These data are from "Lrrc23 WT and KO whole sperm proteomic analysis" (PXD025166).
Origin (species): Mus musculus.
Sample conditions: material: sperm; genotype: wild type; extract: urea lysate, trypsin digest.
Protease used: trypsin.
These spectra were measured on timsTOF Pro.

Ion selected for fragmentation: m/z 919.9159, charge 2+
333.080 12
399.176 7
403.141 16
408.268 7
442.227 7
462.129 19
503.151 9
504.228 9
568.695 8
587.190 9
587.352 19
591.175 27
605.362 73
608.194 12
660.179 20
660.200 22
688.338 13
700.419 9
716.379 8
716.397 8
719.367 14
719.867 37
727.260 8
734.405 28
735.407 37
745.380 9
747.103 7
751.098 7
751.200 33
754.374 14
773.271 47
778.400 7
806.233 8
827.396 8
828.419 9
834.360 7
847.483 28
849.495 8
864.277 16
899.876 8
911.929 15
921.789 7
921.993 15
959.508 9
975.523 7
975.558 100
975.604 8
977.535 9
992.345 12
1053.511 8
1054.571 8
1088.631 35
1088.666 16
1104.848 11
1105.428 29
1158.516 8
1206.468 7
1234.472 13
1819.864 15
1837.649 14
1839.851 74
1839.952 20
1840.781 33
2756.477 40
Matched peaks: 975.56: y8, 605.36: y5, 1088.63: y9, 751.20: b5, 1105.43: b8, 847.48: y7, 734.41: y6, 591.18: b4, 462.13: b3, 587.35: y5-H2O, 864.28: b6, 1234.47: b9, 333.08: b2, 992.35: b7, 716.40: y6-H2O, 1206.47: a9
Proposed sequence: [Carbamidomethyl]-DC[Carbamidomethyl]EEC[Carbamidomethyl]IQLEPTFIK 0.85 or none of these 0.15
PTMs: carbamidomethylation on the N-terminus, carbamidomethylation on C2 and carbamidomethylation on C5; Formula: C78H123N19O28S2; Theoretical neutral mass: 1837.8226 Da; Mass error: -2.9 ppm; Matched intensity: 39%; Cleavages seen: 8 of 13; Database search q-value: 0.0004; Protein match: Stress-induced-phosphoprotein 1 (Stip1, Q60864); Residues: 416-429; Taxon: Mus musculus; Residues whose order the peaks leave open: D1-C2, P10-K14